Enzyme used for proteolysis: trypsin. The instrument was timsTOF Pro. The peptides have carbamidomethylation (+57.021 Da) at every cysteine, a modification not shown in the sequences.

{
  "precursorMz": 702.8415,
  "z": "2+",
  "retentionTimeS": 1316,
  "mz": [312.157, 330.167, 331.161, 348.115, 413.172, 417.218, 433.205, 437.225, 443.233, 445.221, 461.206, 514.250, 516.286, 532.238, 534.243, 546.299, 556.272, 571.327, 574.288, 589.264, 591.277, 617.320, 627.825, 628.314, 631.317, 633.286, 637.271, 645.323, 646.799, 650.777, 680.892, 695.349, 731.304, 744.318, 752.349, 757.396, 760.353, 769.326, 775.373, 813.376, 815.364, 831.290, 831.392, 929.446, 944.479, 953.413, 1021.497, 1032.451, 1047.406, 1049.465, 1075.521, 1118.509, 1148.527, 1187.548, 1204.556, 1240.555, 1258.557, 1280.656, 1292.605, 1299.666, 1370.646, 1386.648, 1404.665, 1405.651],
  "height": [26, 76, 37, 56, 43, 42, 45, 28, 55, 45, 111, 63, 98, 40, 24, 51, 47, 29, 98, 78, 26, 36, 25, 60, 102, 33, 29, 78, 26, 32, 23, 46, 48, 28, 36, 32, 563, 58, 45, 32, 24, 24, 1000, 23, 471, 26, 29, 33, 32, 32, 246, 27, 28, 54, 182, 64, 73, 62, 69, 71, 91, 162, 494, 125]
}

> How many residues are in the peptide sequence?
12 residues in total.

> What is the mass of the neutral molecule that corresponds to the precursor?
Taking the proton mass 1.00728 off the m/z and then multiplying by 2 gives 1403.668 Da.

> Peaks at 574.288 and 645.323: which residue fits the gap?
It works out to 71.035, which fits alanine (A) (residue mass 71.037).

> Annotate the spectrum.
m/z 312.157: b(3)-H2O+
m/z 330.167: b(3)+
m/z 417.218: y(3)+
m/z 461.206: b(4)+
m/z 516.286: y(4)+
m/z 556.272: b(5)-H2O+
m/z 574.288: b(5)+
m/z 631.317: y(5)+
m/z 645.323: b(6)+
m/z 760.353: y(6)+
m/z 813.376: y(7)-H2O+
m/z 831.392: y(7)+
m/z 944.479: y(8)+
m/z 1075.521: y(9)+
m/z 1187.548: y(10)-NH3+
m/z 1204.556: y(10)+
m/z 1404.665: parent+

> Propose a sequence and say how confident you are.
ISEMLAEDVNQR
Match confidence: 0.99

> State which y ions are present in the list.
y3, y4, y5, y6, y7, y8, y9 and y10.

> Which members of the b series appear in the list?
b3, b4, b5 and b6.

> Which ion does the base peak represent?
Peak at m/z 831.392, assigned y(7)+: the last 7 residues (AEDVNQR), charge 1+.

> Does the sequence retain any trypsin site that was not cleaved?
Count: 0.